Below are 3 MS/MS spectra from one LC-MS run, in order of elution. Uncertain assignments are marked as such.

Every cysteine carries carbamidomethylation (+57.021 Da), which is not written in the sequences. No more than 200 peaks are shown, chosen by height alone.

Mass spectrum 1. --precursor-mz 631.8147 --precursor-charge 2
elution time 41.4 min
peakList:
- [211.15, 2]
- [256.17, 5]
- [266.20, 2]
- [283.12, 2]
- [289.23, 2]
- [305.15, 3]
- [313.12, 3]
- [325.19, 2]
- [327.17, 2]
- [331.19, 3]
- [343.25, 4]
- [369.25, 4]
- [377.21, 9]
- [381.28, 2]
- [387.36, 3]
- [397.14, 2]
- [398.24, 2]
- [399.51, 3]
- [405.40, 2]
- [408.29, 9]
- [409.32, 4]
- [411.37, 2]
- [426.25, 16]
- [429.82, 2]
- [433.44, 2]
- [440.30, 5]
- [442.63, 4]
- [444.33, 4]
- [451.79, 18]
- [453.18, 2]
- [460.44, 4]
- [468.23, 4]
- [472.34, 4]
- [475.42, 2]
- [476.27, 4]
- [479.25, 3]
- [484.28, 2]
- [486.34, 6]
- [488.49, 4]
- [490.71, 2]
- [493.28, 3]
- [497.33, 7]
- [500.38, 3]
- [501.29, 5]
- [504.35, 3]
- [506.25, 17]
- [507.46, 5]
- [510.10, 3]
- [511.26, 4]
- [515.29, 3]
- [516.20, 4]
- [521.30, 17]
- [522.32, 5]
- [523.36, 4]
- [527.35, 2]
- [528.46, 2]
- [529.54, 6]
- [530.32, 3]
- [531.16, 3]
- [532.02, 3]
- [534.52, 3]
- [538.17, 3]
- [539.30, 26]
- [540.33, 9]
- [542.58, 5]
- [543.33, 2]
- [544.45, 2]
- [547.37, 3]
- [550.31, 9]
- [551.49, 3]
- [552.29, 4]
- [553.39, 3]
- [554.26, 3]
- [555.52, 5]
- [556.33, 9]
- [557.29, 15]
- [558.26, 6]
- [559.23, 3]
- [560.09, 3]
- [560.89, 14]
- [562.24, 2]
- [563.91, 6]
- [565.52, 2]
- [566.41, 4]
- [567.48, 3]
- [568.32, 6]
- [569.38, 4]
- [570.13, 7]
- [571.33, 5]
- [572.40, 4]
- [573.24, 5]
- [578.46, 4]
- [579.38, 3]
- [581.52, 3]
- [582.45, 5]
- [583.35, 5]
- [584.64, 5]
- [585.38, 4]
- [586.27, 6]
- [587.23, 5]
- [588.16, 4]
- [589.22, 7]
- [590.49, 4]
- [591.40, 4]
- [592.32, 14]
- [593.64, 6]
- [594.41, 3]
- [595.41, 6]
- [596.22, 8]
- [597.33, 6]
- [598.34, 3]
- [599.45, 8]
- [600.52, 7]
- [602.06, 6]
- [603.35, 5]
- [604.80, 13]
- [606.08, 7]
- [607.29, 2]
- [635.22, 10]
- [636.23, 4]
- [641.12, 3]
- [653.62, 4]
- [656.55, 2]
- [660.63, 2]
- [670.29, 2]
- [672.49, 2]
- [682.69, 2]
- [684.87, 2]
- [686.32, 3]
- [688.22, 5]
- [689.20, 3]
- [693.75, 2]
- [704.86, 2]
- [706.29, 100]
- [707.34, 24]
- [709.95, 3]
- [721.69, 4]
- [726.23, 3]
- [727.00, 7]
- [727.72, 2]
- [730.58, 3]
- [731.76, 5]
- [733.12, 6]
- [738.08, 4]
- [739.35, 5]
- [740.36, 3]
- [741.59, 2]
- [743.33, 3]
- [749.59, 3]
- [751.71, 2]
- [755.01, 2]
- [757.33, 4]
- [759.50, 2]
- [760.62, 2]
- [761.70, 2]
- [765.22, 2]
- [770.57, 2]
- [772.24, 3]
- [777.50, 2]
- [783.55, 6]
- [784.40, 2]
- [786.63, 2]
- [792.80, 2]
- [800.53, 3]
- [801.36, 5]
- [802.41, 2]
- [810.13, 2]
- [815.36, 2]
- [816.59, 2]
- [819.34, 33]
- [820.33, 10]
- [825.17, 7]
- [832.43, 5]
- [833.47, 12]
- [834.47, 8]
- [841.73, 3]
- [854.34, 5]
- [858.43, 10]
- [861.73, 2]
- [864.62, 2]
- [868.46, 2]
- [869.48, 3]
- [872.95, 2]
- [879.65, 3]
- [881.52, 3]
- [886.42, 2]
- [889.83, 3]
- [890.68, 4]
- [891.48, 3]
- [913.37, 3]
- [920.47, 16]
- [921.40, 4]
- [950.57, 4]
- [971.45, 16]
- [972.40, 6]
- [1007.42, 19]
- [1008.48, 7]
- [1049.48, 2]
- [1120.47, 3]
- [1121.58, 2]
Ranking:
1) AALSTIAEES(fo)SR [50%]
2) AALSTIAEESS(fo)R [40%]
Localization is not certain.
Organism: Trypanosoma cruzi
Peak assignments (top candidate):
y6	706.29
y7	819.34
b6-H2O	539.30
y6 iso1	707.34
y9	1007.42
y8-H2O 2+	451.79
y4	506.25
b5-H2O	426.25
y8	920.47
b6	557.29
y10 2+	560.89
y5	635.22
y7 iso1	820.33
a9	858.43
b6-H2O iso1	540.33
y3	377.21
y9 iso1	1008.48
b6 iso1	558.26
b3	256.17
b8-H2O	739.35
b4	343.25
y5 iso1	636.23
y8 iso1	921.40
b8-H2O iso1	740.36
b9	886.42
b9-H2O	868.46
b4-H2O	325.19

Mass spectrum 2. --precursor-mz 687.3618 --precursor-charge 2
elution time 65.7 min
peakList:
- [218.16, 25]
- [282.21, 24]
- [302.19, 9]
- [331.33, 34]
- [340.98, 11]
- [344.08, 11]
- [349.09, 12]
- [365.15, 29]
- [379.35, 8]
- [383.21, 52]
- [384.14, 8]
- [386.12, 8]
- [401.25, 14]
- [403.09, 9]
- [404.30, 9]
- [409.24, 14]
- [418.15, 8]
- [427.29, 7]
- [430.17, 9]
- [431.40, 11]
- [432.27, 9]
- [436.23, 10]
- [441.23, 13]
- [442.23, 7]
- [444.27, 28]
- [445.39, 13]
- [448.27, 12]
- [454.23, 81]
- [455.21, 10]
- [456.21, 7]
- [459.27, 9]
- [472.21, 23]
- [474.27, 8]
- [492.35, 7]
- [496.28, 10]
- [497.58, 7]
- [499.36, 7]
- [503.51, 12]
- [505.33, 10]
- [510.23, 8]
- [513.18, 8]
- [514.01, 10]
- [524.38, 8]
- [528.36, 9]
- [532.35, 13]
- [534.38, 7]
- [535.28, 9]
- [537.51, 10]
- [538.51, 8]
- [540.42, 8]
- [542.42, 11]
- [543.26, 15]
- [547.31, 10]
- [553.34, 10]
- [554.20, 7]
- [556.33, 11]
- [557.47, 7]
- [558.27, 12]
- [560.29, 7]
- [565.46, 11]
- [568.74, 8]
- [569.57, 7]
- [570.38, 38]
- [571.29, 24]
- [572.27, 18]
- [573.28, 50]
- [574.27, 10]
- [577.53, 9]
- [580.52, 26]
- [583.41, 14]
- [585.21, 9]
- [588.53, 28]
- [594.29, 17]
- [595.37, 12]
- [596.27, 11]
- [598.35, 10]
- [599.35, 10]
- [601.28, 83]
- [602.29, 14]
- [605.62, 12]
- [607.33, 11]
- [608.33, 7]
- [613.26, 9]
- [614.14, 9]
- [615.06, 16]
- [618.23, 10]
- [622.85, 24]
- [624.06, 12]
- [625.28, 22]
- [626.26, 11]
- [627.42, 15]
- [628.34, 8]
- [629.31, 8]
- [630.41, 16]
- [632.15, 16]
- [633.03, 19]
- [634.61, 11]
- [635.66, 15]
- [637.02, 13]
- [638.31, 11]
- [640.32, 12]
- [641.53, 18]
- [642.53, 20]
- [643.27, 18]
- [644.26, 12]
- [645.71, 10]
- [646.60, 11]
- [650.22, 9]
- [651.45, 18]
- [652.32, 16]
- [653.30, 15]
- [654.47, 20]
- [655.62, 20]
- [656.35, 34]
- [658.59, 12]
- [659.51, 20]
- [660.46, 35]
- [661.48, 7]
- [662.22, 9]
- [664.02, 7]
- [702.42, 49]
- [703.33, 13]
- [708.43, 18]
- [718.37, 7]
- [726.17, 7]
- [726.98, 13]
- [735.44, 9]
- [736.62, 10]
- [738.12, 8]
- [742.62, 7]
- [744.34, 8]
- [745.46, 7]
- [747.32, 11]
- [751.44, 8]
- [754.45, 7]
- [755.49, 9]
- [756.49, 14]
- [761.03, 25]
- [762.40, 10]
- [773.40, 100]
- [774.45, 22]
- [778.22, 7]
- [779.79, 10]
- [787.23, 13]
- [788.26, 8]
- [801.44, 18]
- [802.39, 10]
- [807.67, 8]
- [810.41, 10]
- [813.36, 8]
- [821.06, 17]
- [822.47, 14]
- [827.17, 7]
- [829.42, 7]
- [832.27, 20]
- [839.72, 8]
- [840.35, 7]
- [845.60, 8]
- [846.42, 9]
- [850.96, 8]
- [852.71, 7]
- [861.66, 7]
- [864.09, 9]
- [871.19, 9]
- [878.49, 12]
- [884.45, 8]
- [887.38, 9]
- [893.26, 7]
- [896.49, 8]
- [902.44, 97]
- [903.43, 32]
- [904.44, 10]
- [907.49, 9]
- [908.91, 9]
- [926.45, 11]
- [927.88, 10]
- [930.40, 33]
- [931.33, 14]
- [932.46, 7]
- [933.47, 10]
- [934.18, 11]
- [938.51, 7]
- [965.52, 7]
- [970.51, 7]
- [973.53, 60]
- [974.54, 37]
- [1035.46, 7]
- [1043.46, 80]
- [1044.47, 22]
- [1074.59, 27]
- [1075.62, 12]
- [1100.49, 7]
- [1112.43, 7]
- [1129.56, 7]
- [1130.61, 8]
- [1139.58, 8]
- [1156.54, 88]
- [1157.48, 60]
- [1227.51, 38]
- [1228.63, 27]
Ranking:
1) (fo)-GLTTAEAEELLAK [70%]
2) GLT(fo)TAEAEELLAK [15%]
Localization is not certain.
Peak assignments (top candidate):
y7	773.40
y8	902.44
b11	1156.54
b6	601.28
b5-H2O	454.23
b10	1043.46
y9	973.53
b11 iso1	1157.48
b4-H2O	383.21
y5	573.28
y6	702.42
b12	1227.51
y9 iso1	974.54
y3	331.33
b9	930.40
y8 iso1	903.43
y4	444.27
y10	1074.59
b12 iso1	1228.63
y2	218.16
b5	472.21
y7 iso1	774.45
b10 iso1	1044.47
b9 iso1	931.33
b4	401.25
b6 iso1	602.29
y6 iso1	703.33
y10 iso1	1075.62
y5-NH3	556.33
b5-H2O iso1	455.21
y5 iso1	574.27
b4-H2O iso1	384.14
y4-NH3	427.29

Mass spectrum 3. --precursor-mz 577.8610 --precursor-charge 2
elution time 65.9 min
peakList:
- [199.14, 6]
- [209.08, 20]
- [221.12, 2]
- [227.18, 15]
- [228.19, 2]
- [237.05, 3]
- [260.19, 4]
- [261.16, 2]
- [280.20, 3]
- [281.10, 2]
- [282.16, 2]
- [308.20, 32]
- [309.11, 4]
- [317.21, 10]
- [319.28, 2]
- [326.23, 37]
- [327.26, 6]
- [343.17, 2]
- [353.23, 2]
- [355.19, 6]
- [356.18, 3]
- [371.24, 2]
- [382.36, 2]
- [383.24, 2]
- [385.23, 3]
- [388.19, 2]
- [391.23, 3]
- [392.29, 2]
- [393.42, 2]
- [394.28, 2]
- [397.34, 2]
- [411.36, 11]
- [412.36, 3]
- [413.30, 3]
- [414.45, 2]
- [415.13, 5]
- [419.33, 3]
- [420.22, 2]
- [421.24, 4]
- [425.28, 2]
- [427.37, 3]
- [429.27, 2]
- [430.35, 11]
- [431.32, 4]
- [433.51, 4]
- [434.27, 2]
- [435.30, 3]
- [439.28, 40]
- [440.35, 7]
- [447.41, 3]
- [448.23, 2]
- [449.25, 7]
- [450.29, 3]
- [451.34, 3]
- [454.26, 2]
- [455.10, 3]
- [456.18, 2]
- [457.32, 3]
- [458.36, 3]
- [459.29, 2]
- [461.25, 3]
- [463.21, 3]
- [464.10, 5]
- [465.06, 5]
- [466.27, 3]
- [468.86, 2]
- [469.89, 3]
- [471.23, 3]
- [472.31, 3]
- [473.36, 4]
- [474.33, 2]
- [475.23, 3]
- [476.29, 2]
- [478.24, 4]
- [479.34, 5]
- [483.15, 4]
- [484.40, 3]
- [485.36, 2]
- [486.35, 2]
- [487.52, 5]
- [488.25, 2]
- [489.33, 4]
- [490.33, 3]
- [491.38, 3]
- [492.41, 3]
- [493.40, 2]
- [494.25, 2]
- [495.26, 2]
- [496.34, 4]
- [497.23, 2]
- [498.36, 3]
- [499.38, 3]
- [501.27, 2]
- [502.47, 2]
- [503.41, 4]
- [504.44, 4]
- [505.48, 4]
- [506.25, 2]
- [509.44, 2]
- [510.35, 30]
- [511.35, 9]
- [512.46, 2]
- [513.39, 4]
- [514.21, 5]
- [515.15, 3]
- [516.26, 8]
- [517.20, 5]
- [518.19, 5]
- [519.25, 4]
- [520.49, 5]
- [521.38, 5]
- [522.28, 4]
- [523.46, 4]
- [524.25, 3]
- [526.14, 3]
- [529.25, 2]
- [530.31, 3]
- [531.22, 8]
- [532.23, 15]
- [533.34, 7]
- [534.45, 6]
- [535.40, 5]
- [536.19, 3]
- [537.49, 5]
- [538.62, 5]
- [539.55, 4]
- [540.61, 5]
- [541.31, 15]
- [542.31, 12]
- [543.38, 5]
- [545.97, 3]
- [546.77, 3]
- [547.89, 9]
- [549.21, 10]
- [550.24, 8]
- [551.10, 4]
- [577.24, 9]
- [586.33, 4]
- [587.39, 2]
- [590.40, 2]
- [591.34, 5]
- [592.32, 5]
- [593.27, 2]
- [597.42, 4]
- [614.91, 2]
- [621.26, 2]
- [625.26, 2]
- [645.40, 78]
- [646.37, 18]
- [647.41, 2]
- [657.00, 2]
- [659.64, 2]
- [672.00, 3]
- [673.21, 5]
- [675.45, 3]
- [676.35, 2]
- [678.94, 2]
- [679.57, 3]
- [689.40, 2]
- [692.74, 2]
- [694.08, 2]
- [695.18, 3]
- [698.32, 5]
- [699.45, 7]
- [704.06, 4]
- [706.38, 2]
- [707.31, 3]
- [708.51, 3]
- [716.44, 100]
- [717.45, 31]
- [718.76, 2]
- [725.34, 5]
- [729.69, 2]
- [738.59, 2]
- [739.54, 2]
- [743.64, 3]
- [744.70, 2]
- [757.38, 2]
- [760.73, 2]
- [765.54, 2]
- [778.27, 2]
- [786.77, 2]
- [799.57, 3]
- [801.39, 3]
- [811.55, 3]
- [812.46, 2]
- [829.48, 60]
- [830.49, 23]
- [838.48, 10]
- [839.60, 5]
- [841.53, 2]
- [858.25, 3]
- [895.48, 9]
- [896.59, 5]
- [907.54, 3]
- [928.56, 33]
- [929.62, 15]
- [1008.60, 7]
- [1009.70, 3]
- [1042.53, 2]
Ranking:
1) (+26)-LSVLASQLGIK [85%]
Bond coverage: 9 of 10 | Order taken from the database: L1-S2
Peak assignments:
y7	716.44
y6	645.40
y8	829.48
b4	439.28
b3	326.23
y9	928.56
b3-H2O	308.20
y7 iso1	717.45
b5	510.35
y8 iso1	830.49
b2-H2O	209.08
y6 iso1	646.37
y5-NH3	541.31
b2	227.18
y9 iso1	929.62
y4	430.35
a4	411.36
b8	838.48
y3	317.21
b9	895.48
b5 iso1	511.35
b4 iso1	440.35
b10	1008.60
a2	199.14
b9 iso1	896.59
b8 iso1	839.60
b6	597.42
y2	260.19
b4-H2O	421.24
y4 iso1	431.32
b10 iso1	1009.70

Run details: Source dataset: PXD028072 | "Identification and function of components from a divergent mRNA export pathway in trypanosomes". Sample: Trypanosoma cruzi Dm28c. Recorded for this sample: strain: Dm28c; genotype: wild type. Proteins were digested with trypsin. Run on LTQ Orbitrap XL ETD. The fragment scans are low resolution (about ±0.5 m/z).